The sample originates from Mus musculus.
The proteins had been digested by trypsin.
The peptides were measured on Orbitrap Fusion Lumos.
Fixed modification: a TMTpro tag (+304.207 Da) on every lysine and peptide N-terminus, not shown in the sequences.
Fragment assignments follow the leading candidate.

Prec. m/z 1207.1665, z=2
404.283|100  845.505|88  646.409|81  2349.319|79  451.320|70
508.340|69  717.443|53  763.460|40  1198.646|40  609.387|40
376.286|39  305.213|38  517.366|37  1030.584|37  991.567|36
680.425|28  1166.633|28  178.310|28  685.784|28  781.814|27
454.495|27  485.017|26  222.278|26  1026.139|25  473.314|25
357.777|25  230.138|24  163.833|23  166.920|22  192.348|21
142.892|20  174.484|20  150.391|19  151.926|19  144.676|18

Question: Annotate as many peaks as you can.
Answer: {"intact tag": 305.213, "a1": 376.286, "b1": 404.283, "y1": 451.320, "y2": 508.340, "b2": 517.366, "y3": 609.387, "b3": 646.409, "y4": 680.425, "b4": 717.443, "y5-64": 763.460, "b5": 845.505, "y7-64": 991.567, "b7": 1030.584, "p-17(2+)": 1198.646}

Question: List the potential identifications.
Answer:
1. VLEAQANTGGIIDM[Oxidation]ATGK (confident)